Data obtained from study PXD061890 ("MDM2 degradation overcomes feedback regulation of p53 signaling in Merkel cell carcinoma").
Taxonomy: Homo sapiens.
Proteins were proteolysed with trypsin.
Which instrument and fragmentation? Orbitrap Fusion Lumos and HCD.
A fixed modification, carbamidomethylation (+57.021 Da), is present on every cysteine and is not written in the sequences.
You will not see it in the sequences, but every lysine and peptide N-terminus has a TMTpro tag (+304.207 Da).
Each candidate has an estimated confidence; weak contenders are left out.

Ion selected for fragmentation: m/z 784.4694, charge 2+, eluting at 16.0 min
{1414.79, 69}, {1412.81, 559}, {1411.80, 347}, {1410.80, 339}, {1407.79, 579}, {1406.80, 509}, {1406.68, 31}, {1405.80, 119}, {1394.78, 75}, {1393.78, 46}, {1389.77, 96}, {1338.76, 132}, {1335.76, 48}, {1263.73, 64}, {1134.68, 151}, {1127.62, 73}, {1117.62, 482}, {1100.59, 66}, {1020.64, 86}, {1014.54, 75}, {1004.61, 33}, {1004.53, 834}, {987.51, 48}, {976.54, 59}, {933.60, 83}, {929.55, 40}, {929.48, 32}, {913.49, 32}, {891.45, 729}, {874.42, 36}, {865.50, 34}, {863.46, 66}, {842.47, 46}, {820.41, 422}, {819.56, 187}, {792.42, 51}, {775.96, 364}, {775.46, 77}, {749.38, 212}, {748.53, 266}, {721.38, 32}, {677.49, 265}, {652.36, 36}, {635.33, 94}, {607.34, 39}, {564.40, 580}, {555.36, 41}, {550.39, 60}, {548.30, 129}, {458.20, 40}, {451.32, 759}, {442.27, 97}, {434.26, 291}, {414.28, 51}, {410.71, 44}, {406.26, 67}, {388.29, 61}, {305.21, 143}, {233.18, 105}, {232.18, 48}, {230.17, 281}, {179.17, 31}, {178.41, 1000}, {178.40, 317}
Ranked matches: {"ENSNAAIIK": 0.99}
Mods: only the fixed ones
Intensity explained: 54%
Backbone bonds with an ion: 8 of 8
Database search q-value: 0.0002
Protein match: General transcription factor IIH subunit 1 (GTF2H1, P32780)
Organism: Homo sapiens
Observed mass: 1566.924 Da
Stretches of unproven order: none
Ions assigned: {"305.21": "whole tag", "406.26": "a1", "434.26": "b1", "451.32": "y1", "548.30": "b2", "564.40": "y2", "607.34": "a3", "635.33": "b3", "677.49": "y3", "721.38": "a4", "748.53": "y4", "749.38": "b4", "775.46": "p-H2O 2+", "775.96": "p-NH3 2+", "792.42": "a5", "819.56": "y5", "820.41": "b5", "863.46": "a6", "874.42": "b6-NH3", "891.45": "b6", "933.60": "y6", "976.54": "a7", "987.51": "b7-NH3", "1004.53": "b7", "1020.64": "y7", "1100.59": "b8-NH3", "1117.62": "b8", "1134.68": "y8"}